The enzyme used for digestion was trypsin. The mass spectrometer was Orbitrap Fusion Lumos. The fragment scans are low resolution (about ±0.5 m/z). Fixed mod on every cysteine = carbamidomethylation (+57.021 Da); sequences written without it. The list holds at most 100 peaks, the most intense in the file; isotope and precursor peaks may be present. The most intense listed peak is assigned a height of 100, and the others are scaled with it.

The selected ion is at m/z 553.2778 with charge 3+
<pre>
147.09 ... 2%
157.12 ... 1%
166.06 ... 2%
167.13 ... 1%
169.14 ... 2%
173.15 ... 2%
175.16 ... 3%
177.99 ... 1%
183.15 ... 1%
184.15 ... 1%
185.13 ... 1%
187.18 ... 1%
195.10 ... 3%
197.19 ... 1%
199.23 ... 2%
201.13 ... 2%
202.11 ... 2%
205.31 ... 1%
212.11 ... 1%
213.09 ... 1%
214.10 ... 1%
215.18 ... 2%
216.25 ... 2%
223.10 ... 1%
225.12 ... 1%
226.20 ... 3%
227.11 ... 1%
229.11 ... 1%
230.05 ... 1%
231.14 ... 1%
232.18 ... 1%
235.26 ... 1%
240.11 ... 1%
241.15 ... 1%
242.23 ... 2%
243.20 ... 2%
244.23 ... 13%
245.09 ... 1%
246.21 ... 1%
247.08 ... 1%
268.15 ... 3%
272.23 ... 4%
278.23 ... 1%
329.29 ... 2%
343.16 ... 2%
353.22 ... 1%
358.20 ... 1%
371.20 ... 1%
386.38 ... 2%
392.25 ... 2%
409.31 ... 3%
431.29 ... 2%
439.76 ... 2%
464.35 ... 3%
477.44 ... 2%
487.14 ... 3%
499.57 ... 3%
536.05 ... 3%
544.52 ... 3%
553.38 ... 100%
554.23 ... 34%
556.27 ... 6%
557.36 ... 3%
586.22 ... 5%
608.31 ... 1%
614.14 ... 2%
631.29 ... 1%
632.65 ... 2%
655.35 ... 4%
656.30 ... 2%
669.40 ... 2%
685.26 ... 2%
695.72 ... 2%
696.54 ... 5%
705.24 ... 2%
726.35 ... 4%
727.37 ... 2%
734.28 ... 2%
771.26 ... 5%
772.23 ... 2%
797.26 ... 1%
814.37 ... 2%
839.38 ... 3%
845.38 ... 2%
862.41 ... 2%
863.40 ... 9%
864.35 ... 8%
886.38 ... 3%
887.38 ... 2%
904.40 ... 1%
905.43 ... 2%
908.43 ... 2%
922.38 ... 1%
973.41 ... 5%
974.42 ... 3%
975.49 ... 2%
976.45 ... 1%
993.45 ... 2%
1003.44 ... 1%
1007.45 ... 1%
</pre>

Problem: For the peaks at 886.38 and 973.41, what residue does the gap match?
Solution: Gap: 87.03 | Match: serine (S) | Residue mass: 87.03

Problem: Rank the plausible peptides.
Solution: VEVLDESDNITAQPK (probable)

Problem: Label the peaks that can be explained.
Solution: y1 (147.09) | b2 (229.11) | y2 (244.23) | y7^2 (386.38) | y9^2 (487.14) | b5 (556.27) | b11^2 (608.31) | b6 (685.26) | y8 (886.38) | y9 (973.41) | y9 13C (974.42)

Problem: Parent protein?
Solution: Structural maintenance of chromosomes flexible hinge domain-containing protein 1 (SMCHD1, A6NHR9), residues 951 to 965.